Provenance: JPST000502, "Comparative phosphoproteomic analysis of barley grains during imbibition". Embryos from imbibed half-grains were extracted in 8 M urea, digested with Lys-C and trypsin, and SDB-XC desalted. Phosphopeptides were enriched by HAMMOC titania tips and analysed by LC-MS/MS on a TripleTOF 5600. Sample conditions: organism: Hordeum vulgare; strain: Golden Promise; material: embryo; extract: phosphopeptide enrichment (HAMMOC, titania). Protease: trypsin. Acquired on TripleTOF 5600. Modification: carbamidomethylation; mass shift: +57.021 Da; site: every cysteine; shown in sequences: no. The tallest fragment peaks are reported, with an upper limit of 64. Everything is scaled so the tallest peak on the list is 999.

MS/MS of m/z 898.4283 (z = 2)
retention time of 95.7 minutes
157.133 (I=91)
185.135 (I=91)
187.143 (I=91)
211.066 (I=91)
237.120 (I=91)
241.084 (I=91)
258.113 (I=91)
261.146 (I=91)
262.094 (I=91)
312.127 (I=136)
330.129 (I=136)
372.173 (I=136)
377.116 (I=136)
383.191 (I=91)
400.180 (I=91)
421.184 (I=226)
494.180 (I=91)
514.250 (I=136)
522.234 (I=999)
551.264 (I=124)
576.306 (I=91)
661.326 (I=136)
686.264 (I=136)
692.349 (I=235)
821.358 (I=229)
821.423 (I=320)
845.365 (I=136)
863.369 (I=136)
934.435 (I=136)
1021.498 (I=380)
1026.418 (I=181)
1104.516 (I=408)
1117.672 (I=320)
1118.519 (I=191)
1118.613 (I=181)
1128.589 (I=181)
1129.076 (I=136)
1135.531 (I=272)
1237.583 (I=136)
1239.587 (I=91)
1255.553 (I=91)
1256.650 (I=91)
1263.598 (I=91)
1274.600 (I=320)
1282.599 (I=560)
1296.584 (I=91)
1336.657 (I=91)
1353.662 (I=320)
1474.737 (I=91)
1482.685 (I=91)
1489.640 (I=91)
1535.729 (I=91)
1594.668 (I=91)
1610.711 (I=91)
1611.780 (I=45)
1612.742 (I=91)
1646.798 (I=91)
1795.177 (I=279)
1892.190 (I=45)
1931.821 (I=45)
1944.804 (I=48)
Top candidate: ALEEAFNSLEGITCNK (near certain)
Precursor error: -2.1 ppm; Share of listed intensity explained: 45%; Precursor neutral mass: 1794.842 Da
Assignments: 157.133 a2, 330.129 EEA internal, 372.173 LEE internal, 421.184 y3, 514.250 b5, 522.234 y4, 661.326 b6, 692.349 y6, 845.365 b8-NH3, 1021.498 y9, 1104.516 b10, 1118.519 y10-NH3, 1135.531 y10, 1282.599 y11, 1353.662 y12, 1482.685 y13, 1535.729 b14